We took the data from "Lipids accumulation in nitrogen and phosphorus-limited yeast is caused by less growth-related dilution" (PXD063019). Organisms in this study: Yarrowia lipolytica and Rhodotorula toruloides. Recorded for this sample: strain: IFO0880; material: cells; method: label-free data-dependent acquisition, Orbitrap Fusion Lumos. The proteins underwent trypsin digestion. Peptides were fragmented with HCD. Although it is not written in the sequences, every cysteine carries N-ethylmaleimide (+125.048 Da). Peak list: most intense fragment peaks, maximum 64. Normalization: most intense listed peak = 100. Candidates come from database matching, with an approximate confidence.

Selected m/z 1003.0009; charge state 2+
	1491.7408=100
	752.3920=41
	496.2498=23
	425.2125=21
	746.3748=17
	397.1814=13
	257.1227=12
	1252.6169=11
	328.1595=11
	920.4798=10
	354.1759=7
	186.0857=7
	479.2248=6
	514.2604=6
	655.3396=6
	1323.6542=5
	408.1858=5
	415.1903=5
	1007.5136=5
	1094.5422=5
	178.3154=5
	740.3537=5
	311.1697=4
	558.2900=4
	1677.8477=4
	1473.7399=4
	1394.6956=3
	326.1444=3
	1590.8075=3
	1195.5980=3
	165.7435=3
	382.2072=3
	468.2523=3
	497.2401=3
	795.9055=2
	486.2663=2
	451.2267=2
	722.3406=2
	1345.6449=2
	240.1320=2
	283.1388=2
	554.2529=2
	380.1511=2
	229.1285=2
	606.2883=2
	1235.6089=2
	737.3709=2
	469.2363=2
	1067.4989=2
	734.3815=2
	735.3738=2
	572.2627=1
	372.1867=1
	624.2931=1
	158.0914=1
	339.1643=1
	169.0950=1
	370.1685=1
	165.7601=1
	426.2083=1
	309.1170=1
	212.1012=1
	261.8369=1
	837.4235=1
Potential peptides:
- NAAASVPAAGTSSPAPPPAQDK: 99%
Chemical formula: C85H137N25O31
Precursor error: -2.0 ppm
Order taken from the database: N1-A2, P14-A15, P18-K22
What each peak is:
* 158.0914 = a2
* 169.0950 = PA internal
* 186.0857 = b2
* 229.1285 = a3
* 240.1320 = PAA internal
* 257.1227 = b3
* 328.1595 = b4
* 372.1867 = y3-18
* 397.1814 = b5-18
* 415.1903 = b5
* 486.2663 = a6
* 496.2498 = b6-18
* 497.2401 = b6-17
* 514.2604 = b6
* 558.2900 = y5
* 606.2883 = PPPAQD internal
* 655.3396 = y6
* 734.3815 = y7-18
* 735.3738 = b9-18
* 737.3709 = y16-18^2+
* 746.3748 = y16^2+
* 752.3920 = y7
* 795.9055 = y17^2+
* 920.4798 = y9
* 1007.5136 = y10
* 1067.4989 = b13-18
* 1094.5422 = y11
* 1195.5980 = y12
* 1235.6089 = b15-18
* 1252.6169 = y13
* 1323.6542 = y14
* 1394.6956 = y15
* 1473.7399 = y16-18
* 1491.7408 = y16
* 1590.8075 = y17
* 1677.8477 = y18